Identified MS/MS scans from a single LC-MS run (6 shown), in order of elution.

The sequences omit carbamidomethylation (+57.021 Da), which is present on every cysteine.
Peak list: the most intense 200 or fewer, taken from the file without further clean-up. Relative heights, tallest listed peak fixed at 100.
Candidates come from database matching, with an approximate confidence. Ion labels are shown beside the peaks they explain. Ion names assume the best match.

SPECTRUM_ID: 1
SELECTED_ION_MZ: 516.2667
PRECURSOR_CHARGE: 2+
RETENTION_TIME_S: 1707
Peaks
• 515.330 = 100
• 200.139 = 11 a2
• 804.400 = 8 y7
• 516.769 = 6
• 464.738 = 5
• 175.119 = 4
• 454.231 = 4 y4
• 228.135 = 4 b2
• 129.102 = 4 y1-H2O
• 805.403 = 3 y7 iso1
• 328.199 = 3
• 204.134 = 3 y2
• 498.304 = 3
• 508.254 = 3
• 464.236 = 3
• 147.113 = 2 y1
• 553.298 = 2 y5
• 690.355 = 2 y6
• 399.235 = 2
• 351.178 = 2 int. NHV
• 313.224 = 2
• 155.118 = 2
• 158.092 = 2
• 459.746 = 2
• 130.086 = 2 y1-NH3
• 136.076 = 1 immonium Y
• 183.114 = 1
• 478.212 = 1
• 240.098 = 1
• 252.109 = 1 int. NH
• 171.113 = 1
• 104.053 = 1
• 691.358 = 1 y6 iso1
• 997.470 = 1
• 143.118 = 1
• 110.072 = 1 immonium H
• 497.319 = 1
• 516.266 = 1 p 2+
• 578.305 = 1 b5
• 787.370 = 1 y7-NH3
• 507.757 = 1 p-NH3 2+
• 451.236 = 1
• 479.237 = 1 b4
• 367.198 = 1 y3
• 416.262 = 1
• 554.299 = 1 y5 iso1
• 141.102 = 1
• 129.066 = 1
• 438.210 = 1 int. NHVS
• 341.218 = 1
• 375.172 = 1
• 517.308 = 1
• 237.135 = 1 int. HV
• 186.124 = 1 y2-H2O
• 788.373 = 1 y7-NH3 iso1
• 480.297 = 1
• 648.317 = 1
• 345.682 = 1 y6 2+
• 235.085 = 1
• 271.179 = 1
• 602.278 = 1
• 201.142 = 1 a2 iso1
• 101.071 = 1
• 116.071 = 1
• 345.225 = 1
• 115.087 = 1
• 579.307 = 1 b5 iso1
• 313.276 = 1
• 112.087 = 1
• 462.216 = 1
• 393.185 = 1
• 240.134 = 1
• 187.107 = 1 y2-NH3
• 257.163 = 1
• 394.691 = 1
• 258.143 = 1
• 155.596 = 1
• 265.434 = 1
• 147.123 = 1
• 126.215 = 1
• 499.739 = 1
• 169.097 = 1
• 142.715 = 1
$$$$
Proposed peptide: NINHVSYGK (confidence 99%)
Calculated mass: 1030.5196 Da; Matched intensity: 28%

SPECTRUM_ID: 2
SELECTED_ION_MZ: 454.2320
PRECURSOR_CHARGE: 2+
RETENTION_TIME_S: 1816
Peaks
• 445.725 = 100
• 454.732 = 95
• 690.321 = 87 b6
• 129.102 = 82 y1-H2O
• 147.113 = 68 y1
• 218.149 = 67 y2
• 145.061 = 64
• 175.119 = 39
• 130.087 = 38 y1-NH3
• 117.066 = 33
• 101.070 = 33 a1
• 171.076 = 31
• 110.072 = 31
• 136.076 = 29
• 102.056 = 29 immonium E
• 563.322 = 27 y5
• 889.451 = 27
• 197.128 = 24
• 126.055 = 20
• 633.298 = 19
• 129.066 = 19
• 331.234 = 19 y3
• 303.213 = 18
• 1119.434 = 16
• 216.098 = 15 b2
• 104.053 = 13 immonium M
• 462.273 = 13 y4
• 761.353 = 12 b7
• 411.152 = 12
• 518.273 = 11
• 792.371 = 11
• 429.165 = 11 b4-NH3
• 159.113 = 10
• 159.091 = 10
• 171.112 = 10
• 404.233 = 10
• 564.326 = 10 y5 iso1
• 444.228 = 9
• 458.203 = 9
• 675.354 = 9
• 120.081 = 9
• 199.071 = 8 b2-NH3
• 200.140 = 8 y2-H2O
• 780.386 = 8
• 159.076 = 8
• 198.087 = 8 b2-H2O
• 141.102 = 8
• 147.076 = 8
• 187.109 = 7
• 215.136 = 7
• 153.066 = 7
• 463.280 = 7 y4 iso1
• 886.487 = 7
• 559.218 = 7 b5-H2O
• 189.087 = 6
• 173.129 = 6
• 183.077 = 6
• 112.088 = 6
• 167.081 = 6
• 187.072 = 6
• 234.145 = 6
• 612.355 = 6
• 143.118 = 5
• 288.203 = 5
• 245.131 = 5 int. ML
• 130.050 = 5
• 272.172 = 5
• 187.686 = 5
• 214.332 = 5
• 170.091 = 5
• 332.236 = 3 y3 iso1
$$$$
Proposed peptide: QSETMLAK (confidence 99%)
Calculated mass: 906.4481 Da; Matched intensity: 41%

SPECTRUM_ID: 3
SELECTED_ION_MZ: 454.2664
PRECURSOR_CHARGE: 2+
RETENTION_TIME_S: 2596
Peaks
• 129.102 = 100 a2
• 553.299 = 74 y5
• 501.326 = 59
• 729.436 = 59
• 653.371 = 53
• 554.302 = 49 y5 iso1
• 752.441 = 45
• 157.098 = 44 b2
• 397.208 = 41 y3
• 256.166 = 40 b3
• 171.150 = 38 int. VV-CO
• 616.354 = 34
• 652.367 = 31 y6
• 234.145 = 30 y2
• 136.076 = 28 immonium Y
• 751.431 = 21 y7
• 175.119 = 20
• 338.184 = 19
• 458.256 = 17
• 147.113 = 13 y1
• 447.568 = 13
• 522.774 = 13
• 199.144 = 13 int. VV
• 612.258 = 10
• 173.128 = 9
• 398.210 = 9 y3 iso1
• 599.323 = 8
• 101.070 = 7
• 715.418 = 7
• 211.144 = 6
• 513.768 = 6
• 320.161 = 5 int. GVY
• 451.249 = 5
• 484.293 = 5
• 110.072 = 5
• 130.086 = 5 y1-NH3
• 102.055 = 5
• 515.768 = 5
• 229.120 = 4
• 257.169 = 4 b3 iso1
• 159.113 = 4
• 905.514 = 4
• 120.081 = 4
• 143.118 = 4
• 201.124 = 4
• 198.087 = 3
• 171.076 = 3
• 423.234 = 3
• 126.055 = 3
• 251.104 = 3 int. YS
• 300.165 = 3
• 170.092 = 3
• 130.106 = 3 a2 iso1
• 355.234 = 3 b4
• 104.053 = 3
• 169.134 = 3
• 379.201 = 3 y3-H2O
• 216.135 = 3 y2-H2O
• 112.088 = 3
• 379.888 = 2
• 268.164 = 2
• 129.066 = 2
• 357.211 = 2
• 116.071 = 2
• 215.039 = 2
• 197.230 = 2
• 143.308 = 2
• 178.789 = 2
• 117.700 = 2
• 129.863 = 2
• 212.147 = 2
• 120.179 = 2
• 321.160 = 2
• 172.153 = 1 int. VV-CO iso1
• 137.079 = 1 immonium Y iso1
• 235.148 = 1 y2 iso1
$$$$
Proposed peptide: GVVVGVYSK (confidence 99%)
Calculated mass: 906.5175 Da; Matched intensity: 53%

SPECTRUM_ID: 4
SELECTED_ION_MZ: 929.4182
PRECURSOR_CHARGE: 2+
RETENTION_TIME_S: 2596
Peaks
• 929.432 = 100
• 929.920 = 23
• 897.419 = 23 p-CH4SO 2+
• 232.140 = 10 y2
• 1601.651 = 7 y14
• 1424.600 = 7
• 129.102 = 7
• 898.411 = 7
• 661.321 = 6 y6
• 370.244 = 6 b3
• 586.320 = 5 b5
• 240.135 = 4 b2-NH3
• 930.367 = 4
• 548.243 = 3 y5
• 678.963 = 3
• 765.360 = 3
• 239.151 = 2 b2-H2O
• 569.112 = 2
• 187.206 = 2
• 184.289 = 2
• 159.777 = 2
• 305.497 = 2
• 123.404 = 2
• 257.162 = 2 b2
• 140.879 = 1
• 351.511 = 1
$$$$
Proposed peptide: KQITDEM[Oxidation]GYDLSNDGR (confidence 90%)
Calculated mass: 1856.8211 Da; Matched intensity: 29%

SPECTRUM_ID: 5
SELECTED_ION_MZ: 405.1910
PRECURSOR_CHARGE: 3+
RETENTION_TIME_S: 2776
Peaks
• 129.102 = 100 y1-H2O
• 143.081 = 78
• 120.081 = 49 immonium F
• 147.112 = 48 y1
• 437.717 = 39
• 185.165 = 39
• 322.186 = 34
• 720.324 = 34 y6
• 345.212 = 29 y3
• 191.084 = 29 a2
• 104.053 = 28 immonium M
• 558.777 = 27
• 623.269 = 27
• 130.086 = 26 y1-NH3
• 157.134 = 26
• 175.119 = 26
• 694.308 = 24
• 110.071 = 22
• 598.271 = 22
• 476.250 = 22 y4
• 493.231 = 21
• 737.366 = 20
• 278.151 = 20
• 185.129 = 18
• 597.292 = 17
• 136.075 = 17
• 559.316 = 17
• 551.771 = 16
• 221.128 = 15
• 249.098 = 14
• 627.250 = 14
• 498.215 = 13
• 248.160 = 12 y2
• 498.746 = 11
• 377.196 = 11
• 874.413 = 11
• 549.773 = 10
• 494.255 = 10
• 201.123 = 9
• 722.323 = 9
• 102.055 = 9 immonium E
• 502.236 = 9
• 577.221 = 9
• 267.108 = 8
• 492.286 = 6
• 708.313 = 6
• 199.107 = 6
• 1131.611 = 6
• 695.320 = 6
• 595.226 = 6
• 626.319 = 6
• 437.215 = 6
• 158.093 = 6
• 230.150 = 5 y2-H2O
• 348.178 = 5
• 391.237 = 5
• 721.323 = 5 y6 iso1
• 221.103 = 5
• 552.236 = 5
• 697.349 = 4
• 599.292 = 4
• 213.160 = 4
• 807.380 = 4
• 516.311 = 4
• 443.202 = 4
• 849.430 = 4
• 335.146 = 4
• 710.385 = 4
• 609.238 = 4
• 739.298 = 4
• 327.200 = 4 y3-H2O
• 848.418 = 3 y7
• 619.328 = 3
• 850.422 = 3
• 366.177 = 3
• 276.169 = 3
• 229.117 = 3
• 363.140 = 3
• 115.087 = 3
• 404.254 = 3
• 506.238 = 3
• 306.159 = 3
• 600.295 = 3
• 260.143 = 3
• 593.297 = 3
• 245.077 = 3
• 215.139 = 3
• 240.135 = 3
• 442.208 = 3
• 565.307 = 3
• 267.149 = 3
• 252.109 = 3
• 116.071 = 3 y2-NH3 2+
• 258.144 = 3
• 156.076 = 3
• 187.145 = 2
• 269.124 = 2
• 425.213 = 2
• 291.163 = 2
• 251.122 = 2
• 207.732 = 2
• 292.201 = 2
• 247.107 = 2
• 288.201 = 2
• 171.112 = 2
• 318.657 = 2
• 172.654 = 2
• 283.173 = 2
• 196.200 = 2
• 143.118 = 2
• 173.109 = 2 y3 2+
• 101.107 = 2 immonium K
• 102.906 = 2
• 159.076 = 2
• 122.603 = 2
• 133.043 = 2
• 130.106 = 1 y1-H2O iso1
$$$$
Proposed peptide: SMFKDEMPTK (confidence 99%)
Calculated mass: 1212.5519 Da; Matched intensity: 32%

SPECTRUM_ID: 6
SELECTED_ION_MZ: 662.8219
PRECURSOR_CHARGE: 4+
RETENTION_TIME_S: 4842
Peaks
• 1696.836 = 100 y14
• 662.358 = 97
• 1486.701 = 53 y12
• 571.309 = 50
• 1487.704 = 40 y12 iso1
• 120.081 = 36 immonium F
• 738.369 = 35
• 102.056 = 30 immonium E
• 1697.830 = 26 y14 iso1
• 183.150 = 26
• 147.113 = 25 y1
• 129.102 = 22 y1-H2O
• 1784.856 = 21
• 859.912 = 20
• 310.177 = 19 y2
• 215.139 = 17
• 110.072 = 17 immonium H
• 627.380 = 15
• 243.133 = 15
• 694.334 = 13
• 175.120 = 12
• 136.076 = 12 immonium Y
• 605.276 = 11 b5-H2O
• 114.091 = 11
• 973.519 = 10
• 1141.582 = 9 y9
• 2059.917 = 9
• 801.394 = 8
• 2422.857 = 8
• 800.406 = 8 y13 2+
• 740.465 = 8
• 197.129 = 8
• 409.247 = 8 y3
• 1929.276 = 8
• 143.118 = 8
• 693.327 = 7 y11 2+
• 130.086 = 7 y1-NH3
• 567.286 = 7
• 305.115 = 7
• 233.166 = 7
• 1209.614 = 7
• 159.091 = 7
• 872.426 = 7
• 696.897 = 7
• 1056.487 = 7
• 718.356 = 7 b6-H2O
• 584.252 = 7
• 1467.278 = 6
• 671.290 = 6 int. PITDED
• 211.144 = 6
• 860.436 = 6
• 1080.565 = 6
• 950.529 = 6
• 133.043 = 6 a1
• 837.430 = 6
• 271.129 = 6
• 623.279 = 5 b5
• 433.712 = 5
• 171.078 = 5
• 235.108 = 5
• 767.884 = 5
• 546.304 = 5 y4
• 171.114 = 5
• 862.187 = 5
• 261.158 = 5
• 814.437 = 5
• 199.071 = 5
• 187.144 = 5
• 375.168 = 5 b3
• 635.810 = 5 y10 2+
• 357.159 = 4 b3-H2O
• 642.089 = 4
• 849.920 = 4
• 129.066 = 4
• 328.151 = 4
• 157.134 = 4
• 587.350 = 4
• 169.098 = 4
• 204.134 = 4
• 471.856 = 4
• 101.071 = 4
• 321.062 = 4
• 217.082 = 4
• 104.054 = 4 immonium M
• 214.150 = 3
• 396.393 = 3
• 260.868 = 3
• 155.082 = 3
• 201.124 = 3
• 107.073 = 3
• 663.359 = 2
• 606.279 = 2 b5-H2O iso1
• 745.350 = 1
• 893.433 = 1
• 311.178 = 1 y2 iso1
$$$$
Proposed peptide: CTLFTLESPITDEDVMHIHVYK (confidence 99%)
Calculated mass: 2647.2662 Da; Matched intensity: 44%

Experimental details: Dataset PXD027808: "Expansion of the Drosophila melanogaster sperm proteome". The sample was sourced from Drosophila melanogaster. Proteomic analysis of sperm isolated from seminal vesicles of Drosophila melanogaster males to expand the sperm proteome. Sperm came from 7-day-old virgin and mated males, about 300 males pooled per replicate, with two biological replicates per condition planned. Experimental condition: strain: w1118; material: sperm from seminal vesicles; time: 7 days old; medium: cornmeal medium. The digestion used trypsin. Spectrometer: Q Exactive.